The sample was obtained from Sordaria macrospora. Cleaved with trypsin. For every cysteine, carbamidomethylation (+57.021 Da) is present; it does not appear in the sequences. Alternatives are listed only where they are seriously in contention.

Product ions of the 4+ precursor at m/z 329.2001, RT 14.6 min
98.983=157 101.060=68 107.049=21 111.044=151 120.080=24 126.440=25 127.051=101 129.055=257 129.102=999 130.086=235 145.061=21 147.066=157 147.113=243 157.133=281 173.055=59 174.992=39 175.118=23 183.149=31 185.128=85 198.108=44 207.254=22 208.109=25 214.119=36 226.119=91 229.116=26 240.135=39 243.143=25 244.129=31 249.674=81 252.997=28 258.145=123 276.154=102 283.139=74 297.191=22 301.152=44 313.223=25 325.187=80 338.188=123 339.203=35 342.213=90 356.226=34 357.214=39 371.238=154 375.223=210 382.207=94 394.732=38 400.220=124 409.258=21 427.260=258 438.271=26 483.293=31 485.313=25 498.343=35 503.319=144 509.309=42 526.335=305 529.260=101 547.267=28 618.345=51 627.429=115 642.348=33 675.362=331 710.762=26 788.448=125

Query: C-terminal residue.
It is lysine (K).

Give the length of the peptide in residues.
Residue count: 12.

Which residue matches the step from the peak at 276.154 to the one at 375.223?
The residue mass of valine (V) is 99.068, which matches the gap of 99.069.

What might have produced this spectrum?
ALKNVLGDKVEK [99%]

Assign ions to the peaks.
y1 = 147.11, y2 = 276.15, y3 = 375.22, y4 = 503.32, y5 = 618.35, y6 = 675.36, y6++ = 338.19, y7 = 788.45, y7++ = 394.73, b2 = 185.13, b3 = 313.22, b4 = 427.26, b5 = 526.34, y1-H2O = 129.10, y1-NH3 = 130.09, y2-H2O = 258.15, y3-H2O = 357.21, y4-H2O = 485.31, b4-H2O = 409.26, b5-NH3 = 509.31, a2 = 157.13, a5 = 498.34, internal GD-CO = 145.06, internal GD = 173.06, internal NV = 214.12, internal VE = 229.12, internal KN = 243.14, internal DK = 244.13, internal GDK = 301.15, internal KNV = 342.21, internal LKN = 356.23, internal GDKV = 400.22

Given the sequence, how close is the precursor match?
Calculated m/z: 329.2001; error: -0.1 ppm.

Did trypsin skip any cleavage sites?
2 skipped, after K3 and K9.

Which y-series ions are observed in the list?
y1, y2, y3, y4, y5, y6 and y7.